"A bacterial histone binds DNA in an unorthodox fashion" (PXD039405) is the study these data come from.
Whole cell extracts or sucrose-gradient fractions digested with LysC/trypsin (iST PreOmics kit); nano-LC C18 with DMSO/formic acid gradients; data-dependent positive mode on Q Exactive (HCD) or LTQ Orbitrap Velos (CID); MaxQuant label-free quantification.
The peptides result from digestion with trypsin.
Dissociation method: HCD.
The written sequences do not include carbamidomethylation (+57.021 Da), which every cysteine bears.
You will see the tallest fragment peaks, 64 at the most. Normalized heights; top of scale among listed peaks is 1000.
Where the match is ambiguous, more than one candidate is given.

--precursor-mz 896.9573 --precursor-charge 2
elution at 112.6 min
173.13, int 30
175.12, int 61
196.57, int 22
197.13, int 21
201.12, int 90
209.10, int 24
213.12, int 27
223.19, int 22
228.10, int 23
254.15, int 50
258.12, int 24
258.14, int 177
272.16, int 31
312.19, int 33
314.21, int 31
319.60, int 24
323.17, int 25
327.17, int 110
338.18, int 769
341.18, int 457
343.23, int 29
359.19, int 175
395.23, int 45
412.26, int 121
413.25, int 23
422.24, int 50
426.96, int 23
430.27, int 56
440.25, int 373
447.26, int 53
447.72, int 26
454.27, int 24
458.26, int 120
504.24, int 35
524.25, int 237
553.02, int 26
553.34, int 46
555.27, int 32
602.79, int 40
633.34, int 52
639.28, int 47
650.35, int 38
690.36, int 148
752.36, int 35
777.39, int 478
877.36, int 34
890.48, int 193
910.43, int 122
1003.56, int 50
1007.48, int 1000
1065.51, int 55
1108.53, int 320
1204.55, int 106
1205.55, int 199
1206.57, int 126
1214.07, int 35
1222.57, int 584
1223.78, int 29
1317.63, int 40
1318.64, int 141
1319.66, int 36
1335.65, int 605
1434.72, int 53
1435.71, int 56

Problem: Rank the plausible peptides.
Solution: SGLTVLNTPGTIDADYR - 0.99

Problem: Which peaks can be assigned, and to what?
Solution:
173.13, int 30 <int(TV-CO)>
175.12, int 61 <y1+>
196.57, int 22 <none>
197.13, int 21 <none>
201.12, int 90 <int(TV)>
209.10, int 24 <none>
213.12, int 27 <none>
223.19, int 22 <none>
228.10, int 23 <none>
254.15, int 50 <int(GLT-H2O)>
258.12, int 24 <none>
258.14, int 177 <b3+>
272.16, int 31 <int(GLT)>
312.19, int 33 <none>
314.21, int 31 <none>
319.60, int 24 <none>
323.17, int 25 <none>
327.17, int 110 <none>
338.18, int 769 <y2+>
341.18, int 457 <b4-H2O+>
343.23, int 29 <none>
359.19, int 175 <b4+>
395.23, int 45 <none>
412.26, int 121 <none>
413.25, int 23 <none>
422.24, int 50 <none>
426.96, int 23 <none>
430.27, int 56 <a5+>
440.25, int 373 <b5-H2O+>
447.26, int 53 <none>
447.72, int 26 <none>
454.27, int 24 <none>
458.26, int 120 <b5+>
504.24, int 35 <y9++>
524.25, int 237 <y4+>
553.02, int 26 <none>
553.34, int 46 <b6-H2O+>
555.27, int 32 <int(PGTIDA)>
602.79, int 40 <none>
633.34, int 52 <none>
639.28, int 47 <y5+>
650.35, int 38 <none>
690.36, int 148 <none>
752.36, int 35 <y6+>
777.39, int 478 <none>
877.36, int 34 <none>
890.48, int 193 <none>
910.43, int 122 <y8+>
1003.56, int 50 <none>
1007.48, int 1000 <y9+>
1065.51, int 55 <none>
1108.53, int 320 <y10+>
1204.55, int 106 <y11-H2O+>
1205.55, int 199 <y11-NH3+>
1206.57, int 126 <none>
1214.07, int 35 <none>
1222.57, int 584 <y11+>
1223.78, int 29 <none>
1317.63, int 40 <y12-H2O+>
1318.64, int 141 <y12-NH3+>
1319.66, int 36 <none>
1335.65, int 605 <y12+>
1434.72, int 53 <y13+>
1435.71, int 56 <y13+ isotope>

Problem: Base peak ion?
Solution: The peak at m/z 1007.48 is y9+: the last 9 residues (PGTIDADYR), charge 1+.

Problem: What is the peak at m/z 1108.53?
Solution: m/z 1108.53 is assigned as y10+, that is, the last 10 residues (TPGTIDADYR), charge 1+.

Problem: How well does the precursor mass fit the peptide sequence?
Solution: Theoretical m/z = 896.9574, thus error = -0.1 ppm.